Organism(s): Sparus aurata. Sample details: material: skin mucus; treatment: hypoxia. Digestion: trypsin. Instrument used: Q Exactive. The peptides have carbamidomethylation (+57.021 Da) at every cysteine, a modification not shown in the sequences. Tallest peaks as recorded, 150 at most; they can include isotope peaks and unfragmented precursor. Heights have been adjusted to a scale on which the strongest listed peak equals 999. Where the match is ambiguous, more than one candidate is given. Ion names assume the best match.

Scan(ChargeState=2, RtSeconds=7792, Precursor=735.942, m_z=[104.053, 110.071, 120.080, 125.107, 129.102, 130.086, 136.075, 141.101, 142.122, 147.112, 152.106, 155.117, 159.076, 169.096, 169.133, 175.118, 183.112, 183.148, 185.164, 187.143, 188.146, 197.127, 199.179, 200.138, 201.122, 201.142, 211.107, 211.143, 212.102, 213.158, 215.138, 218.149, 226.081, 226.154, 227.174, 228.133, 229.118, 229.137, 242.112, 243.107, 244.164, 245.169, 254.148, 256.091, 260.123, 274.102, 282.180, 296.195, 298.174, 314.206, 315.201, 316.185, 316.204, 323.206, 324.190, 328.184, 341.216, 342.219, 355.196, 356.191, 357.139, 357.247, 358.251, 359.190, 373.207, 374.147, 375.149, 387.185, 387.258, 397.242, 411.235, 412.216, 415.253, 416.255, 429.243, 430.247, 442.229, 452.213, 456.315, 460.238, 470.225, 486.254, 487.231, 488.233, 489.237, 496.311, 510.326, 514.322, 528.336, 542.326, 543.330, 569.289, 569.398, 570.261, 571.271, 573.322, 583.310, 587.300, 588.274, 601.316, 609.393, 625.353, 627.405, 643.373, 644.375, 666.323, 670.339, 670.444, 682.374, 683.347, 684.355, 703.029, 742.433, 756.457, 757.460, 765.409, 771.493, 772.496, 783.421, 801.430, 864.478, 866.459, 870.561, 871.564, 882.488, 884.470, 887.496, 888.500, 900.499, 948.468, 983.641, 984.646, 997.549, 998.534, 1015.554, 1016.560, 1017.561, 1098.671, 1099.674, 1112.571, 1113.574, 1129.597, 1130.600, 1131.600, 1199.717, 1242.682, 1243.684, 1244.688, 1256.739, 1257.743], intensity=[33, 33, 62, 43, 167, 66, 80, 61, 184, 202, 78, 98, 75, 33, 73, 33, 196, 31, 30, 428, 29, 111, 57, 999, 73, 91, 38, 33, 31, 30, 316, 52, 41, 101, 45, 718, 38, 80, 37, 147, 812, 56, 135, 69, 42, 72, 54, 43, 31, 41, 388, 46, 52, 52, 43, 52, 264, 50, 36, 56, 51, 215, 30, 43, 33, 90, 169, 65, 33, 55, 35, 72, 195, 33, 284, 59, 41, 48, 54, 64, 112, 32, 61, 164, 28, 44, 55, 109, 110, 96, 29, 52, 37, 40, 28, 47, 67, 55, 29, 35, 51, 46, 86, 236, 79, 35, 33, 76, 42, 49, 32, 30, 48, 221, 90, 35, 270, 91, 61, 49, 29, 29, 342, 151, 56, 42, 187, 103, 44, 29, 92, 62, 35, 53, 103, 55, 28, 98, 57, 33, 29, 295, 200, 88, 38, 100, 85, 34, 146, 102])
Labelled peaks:
| m/z | ion |
|---|---|
| 129.102 | y1-H2O |
| 130.086 | y1-NH3 |
| 147.112 | y1 |
| 187.143 | a2 |
| 188.146 | a2 iso1 |
| 197.127 | b2-H2O |
| 215.138 | b2 |
| 226.154 | y2-H2O |
| 242.112 | int. TGT-H2O |
| 244.164 | y2 |
| 245.169 | y2 iso1 |
| 254.148 | b3-H2O |
| 256.091 | int. GTD-H2O |
| 260.123 | int. TGT |
| 274.102 | int. GTD |
| 296.195 | int. IVT-H2O |
| 298.174 | int. TTL-H2O |
| 314.206 | int. IVT |
| 316.185 | int. TTL |
| 328.184 | int. DIV |
| 355.196 | b4-H2O |
| 357.247 | y3 |
| 358.251 | y3 iso1 |
| 373.207 | b4 |
| 375.149 | int. TGTD |
| 387.185 | int. GTDI |
| 415.253 | int. IVTT |
| 416.255 | int. IVTT iso1 |
| 456.315 | y4 |
| 460.238 | a5 |
| 470.225 | b5-H2O |
| 488.233 | b5 |
| 489.237 | b5 iso1 |
| 569.398 | y5 |
| 573.322 | a6 |
| 583.310 | b6-H2O |
| 601.316 | b6 |
| 670.444 | y6 |
| 682.374 | b7-H2O |
| 771.493 | y7 |
| 772.496 | y7 iso1 |
| 783.421 | b8-H2O |
| 801.430 | b8 |
| 870.561 | y8 |
| 871.564 | y8 iso1 |
| 884.470 | b9-H2O |
| 983.641 | y9 |
| 984.646 | y9 iso1 |
| 997.549 | b10-H2O |
| 1015.554 | b10 |
| 1016.560 | b10 iso1 |
| 1017.561 | b10 iso2 |
| 1098.671 | y10 |
| 1099.674 | y10 iso1 |
| 1199.717 | y11 |
| 1256.739 | y12 |
| 1257.743 | y12 iso1 |
Proposed peptide: LTGTDIVTTLVIPK (confident, 99%)
Modifications: none | Theoretical neutral mass: 1469.8705 Da | Matched intensity: 42% | Bond coverage: 12 of 13 | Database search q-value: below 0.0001 | Neutral mass: 1469.869 Da | Order not shown by the fragments: L1-T2
Probably mixed in: NLINQMLTINPAK [z=2] - y2 218.149, b2 228.133, y3 315.201, b3 341.216, y4 429.243, y5 542.326, y6 643.373, y7 756.457, y8 887.496, y10 1129.597, y11 1242.682